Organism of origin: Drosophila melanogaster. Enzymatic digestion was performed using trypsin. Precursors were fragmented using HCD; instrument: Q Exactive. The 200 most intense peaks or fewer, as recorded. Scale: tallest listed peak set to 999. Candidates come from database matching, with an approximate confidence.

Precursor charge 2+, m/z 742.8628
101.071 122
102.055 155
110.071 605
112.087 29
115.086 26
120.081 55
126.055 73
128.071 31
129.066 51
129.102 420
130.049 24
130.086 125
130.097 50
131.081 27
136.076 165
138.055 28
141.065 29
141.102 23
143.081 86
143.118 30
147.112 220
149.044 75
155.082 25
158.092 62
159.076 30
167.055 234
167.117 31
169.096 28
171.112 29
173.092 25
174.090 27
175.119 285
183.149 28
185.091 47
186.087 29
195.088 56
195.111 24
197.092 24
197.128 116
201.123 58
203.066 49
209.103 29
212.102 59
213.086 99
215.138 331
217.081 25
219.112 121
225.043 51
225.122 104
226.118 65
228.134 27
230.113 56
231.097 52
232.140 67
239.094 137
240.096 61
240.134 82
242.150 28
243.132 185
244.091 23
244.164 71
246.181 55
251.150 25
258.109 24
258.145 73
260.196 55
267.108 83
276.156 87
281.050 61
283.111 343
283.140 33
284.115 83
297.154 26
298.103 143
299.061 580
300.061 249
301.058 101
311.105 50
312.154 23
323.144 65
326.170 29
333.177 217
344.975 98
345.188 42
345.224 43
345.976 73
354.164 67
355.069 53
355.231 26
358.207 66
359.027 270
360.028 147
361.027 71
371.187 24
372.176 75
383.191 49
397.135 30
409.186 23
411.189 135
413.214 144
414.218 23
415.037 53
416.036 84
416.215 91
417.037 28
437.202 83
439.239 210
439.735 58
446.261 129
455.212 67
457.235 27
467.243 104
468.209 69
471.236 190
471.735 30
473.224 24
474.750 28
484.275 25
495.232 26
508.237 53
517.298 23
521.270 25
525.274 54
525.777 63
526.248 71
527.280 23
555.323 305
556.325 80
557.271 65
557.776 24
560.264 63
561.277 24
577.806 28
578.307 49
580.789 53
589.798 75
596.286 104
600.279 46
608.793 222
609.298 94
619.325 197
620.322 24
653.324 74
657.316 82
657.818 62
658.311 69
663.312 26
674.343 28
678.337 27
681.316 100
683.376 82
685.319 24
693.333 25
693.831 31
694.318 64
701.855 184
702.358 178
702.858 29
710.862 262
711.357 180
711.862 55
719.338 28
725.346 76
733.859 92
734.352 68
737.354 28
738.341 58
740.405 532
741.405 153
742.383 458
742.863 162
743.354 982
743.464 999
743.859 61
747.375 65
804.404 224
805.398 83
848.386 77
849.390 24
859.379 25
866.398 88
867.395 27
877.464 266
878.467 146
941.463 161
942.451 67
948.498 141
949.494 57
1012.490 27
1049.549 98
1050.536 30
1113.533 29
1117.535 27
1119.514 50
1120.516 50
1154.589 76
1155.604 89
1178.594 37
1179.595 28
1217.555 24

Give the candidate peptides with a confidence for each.
ELETAHGQPLSM[Oxidation]R
Conf.: secure

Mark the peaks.
110.071 H immonium; 740.405 y(7)-CH4SO; 215.138 a(2); 555.323 y(5)-CH4SO; 175.119 y(1); 877.464 y(8)-CH4SO; 710.862 p-CH4SO 2+; 804.404 y(7); 619.325 y(5); 471.236 y(8) 2+; 243.132 b(2); 742.863 p 2+; 941.463 y(8); 102.055 a(1); 741.405 y(7)-CH4SO 13C; 878.467 y(8)-CH4SO 13C; 948.498 y(9)-CH4SO; 101.071 Q immonium; 225.122 b(2)-H2O; 681.316 b(6); 1049.549 y(10)-CH4SO; 733.859 p-H2O 2+; 866.398 b(8); 556.325 y(5)-CH4SO 13C; 848.386 b(8)-H2O; 372.176 b(3); 653.324 a(6); 526.248 b(5)-H2O; 354.164 b(3)-H2O; 455.212 b(4)-H2O; 323.144 int(HGQ); 747.375 y(6); 557.271 y(10) 2+; 525.777 y(10)-CH4SO 2+ 13C; 158.092 y(1)-NH3; 738.341 b(7); 949.494 y(9)-CH4SO 13C; 525.274 y(10)-CH4SO 2+; 345.188 y(3)-CH4SO; 1178.594 y(11)-CH4SO; 283.140 int(GQP); 471.735 y(8) 2+ 13C; 1113.533 y(10); 112.087 R-NH3 immonium; 1179.595 y(11)-CH4SO 13C; 678.337 y(12) 2+; 867.395 b(8) 13C; 1012.490 y(9); 663.312 b(6)-H2O; 473.224 b(4); 557.776 y(10) 2+ 13C; 849.390 b(8)-H2O 13C; 409.186 y(3)

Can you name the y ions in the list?
y1, y3, y5, y6, y7, y8, y9, y10 and y12.

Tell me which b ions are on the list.
b2, b3, b4, b6, b7 and b8.

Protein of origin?
Kinesin heavy chain 73, isoform E (Khc-73, A0A0B4KFR5), residues 1344 to 1356.

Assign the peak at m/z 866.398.
You are looking at b(8) at m/z 866.398, which corresponds to the first 8 residues (ELETAHGQ), charge 1+.